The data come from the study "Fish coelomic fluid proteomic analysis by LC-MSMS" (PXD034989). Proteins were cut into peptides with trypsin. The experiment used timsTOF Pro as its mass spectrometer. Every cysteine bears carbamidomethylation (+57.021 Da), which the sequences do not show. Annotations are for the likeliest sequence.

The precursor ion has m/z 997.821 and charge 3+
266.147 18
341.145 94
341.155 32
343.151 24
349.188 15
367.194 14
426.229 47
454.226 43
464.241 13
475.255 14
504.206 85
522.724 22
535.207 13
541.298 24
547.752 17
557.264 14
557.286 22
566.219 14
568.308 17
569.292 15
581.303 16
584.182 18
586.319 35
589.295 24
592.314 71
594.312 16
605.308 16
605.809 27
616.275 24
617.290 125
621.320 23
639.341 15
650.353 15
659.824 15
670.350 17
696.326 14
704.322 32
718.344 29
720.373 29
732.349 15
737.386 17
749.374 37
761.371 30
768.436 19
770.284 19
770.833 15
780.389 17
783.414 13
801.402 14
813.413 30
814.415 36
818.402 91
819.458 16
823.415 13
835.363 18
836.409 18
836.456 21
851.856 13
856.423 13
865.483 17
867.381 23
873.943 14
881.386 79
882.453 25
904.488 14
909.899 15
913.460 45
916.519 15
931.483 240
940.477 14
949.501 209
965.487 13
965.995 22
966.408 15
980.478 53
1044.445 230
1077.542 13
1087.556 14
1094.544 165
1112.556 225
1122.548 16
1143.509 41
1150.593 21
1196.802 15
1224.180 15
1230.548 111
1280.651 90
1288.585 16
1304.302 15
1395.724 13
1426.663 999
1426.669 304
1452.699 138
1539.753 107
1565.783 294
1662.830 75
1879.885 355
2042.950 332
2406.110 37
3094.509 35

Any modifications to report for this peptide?
Nope.

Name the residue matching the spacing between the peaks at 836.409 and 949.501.
Observed difference: 113.092. Matching residue: leucine or isoleucine (L/I). Residue mass: 113.084.

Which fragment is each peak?
- y6+, 592.314
- y8+, 881.386
- y9+, 1044.445
- y9++, 522.724
- y10+, 1143.509
- y11+, 1230.548
- y13+, 1426.669
- y14+, 1539.753
- y18+, 1879.885
- y19+, 2042.950
- y22+, 2406.110
- b6+, 586.319
- b7+, 749.374
- b8+, 836.409
- b9+, 949.501
- b10+, 1112.556
- b12+, 1280.651
- b14+, 1452.699
- b15+, 1565.783
- b16+, 1662.830
- y7-NH3+, 704.322
- y14-H2O++, 761.371
- b6-H2O+, 568.308
- b6-NH3+, 569.292
- b7-NH3+, 732.349
- b8-H2O+, 818.402
- b9-H2O+, 931.483
- b10-H2O+, 1094.544
- int PAGD, 341.145
- int PAGDI, 454.226
- int YCEM, 584.182

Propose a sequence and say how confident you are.
QTVSGIYSIYPAGDIPVSVYCEMISGGK (99%)